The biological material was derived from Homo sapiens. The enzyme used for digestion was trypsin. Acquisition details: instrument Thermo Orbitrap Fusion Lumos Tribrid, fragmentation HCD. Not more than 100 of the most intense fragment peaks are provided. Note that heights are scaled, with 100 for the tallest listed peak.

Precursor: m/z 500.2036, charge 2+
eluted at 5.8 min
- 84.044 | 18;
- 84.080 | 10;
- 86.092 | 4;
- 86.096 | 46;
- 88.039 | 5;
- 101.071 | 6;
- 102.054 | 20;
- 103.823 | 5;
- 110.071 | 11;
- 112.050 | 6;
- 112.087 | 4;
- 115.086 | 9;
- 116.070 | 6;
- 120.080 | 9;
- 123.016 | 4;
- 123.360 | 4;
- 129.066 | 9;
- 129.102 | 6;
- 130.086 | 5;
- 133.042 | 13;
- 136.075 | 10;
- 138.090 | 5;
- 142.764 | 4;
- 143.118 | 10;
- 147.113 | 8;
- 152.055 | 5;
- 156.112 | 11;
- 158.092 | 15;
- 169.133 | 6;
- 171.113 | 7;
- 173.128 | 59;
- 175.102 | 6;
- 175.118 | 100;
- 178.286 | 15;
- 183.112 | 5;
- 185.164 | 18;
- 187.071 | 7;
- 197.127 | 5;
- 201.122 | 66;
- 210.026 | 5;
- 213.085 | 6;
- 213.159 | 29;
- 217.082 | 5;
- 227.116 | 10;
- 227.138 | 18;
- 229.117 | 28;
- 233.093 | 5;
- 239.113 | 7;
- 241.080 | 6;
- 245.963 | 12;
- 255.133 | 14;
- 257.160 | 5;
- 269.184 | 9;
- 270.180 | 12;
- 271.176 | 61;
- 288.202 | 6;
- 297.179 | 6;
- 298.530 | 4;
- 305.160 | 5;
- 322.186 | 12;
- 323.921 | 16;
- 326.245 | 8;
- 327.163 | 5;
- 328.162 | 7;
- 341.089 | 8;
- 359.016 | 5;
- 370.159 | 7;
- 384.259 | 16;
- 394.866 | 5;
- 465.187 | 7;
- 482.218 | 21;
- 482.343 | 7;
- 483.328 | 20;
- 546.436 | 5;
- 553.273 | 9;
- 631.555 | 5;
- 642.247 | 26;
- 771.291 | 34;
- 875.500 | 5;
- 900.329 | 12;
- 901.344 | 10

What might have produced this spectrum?
VEEC(cam)C(cam)FR (confidence 99%)

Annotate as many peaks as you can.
{"175.118": "y1", "201.122": "a2", "771.291": "y5", "229.117": "b2", "642.247": "y4", "482.218": "y3", "102.054": "immonium E", "84.044": "immonium E-H2O", "158.092": "y1-NH3", "133.042": "immonium C(cam)", "900.329": "y6", "322.186": "y2", "120.080": "immonium F", "465.187": "y3-NH3", "305.160": "y2-NH3", "112.087": "immonium R-NH3"}